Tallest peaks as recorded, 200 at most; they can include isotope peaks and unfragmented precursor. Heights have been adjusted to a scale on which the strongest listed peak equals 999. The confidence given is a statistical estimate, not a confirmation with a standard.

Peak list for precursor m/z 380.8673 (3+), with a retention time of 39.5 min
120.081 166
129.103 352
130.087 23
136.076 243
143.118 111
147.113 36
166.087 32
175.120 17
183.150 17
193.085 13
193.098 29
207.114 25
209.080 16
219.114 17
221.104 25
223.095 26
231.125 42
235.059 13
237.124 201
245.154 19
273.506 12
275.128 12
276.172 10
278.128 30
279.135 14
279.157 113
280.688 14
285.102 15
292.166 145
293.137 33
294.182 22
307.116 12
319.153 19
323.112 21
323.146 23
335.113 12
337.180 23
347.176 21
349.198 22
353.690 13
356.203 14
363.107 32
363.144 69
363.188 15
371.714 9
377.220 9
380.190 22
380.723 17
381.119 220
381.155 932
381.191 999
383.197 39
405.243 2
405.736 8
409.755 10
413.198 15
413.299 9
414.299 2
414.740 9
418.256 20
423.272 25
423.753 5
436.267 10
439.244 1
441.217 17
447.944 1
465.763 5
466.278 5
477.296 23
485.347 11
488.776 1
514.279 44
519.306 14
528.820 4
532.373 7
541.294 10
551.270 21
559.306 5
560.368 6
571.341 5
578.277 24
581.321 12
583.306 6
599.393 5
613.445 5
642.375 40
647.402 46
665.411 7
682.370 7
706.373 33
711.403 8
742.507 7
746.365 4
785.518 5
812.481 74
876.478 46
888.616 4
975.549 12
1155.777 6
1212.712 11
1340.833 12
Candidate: TYGIKHM(+15.99)KF
Conf.: secure
Could also be: n/a
Modified residues: oxidation on M7; Formula: C53H81N13O13S; Backbone bonds with an ion: 6 of 8; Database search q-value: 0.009; Protein: GPI-anchor transamidase (PIGK, Q92643)
Annotation:
120.081 → F immonium
136.076 → Y immonium
166.087 → y1
237.124 → a2
276.172 → y2-H2O
294.182 → y2
353.690 → y5++
377.220 → y3-CH4SO
413.198 → internal-KHM(+15.99)
436.267 → internal-GIKH
441.217 → y3
514.279 → y4-CH4SO
541.294 → internal-KHM(+15.99)K
578.277 → y4
642.375 → y5-CH4SO
682.370 → b6-H2O
706.373 → y5
812.481 → y7-CH4SO
876.478 → y7
975.549 → y8-CH4SO

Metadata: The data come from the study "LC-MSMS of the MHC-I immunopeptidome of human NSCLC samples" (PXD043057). The sample was sourced from Homo sapiens. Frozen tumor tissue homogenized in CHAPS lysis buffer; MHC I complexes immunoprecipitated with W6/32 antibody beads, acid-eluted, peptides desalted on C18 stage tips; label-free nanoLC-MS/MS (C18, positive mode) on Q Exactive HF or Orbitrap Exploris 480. Experimental condition: material: lung tumor tissue; clinical group: non-small cell lung carcinoma; extract: MHC class I immunoprecipitation (W6/32), eluted peptides. Enzyme field: none; sample not digested.